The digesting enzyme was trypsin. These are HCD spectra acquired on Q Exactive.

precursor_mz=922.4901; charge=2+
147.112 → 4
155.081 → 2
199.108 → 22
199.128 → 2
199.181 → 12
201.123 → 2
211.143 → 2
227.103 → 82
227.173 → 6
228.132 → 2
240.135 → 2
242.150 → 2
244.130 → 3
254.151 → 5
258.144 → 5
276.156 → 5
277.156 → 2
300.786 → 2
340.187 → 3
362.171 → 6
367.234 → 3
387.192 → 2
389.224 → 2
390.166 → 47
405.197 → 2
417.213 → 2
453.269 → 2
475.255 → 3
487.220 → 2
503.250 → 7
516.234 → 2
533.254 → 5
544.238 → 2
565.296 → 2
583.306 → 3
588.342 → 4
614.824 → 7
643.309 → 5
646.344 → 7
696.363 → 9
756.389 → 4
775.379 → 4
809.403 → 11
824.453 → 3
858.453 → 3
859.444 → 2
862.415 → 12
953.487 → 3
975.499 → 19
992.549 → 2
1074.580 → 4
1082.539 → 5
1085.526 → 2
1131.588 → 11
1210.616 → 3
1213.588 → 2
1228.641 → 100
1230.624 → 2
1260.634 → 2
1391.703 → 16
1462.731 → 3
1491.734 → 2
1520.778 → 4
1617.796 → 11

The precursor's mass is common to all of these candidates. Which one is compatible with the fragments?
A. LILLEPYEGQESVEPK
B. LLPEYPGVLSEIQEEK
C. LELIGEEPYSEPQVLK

B.

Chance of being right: 99%
Labelled peaks:
147.112 → y1
276.156 → y2
405.197 → y3
533.254 → y4
646.344 → y5
775.379 → y6
862.415 → y7
975.499 → y8
1074.580 → y9
1131.588 → y10
1228.641 → y11
614.824 → y11(2+)
1391.703 → y12
696.363 → y12(2+)
1617.796 → y14
809.403 → y14(2+)
227.173 → b2
453.269 → b4
258.144 → y2-18
387.192 → y3-18
516.234 → y4-17
1210.616 → y11-18
199.181 → a2
155.081 → internal-PG
199.108 → internal-PE-28
201.123 → internal-LS
211.143 → internal-LP
227.103 → internal-PE
242.150 → internal-IQ
254.151 → internal-PGV
340.187 → internal-LPE
367.234 → internal-PGVL
390.166 → internal-PEY
417.213 → internal-YPGV
487.220 → internal-PEYP
503.250 → internal-LPEY
544.238 → internal-PEYPG
583.306 → internal-PGVLSE
643.309 → internal-PEYPGV